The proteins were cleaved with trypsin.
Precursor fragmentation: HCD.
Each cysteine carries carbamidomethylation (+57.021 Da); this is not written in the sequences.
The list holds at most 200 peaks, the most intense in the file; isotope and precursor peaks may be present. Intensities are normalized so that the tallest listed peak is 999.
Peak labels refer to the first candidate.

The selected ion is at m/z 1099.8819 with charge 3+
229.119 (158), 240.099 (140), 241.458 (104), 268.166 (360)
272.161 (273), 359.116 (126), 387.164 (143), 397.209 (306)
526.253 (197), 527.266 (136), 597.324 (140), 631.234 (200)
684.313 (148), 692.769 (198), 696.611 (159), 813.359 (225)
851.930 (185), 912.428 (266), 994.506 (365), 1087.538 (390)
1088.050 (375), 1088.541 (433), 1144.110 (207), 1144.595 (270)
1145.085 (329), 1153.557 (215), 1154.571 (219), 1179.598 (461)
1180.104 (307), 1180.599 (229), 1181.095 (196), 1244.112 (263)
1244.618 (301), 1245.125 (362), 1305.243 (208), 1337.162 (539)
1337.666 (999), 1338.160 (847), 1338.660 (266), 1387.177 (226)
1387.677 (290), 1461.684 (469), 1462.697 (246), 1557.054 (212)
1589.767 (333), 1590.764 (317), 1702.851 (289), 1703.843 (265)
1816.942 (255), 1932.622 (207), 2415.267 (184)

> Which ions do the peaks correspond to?
684.31 y5, 813.36 y6, 912.43 y7, 1153.56 y9, 1461.68 y12, 1589.77 y13, 1702.85 y14, 851.93 y14++, 994.51 y17++, 1087.54 y19++, 1179.60 y21++, 1244.11 y22++, 1337.16 y23++, 229.12 b2, 526.25 b5, 268.17 int(PAV), 387.16 int(WEA), 397.21 int(EPAV), 1154.57 y9 M+1, 1180.10 y21++ M+1, 1180.60 y21++ M+2, 1181.10 y21++ M+3, 1244.62 y22++ M+1, 1245.13 y22++ M+2, 1337.67 y23++ M+1, 1338.16 y23++ M+2, 1338.66 y23++ M+3, 1462.70 y12 M+1, 1590.76 y13 M+1, 1703.84 y14 M+1

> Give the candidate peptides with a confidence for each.
#1 LDEPAVWEALGETALLQGNHQIVEMSYQR (99%)

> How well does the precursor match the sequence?
Theory gives m/z 1099.8785; the error is then +3.1 ppm.

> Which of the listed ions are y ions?
y5, y6, y7, y9, y12, y13, y14, y17, y19, y21, y22 and y23.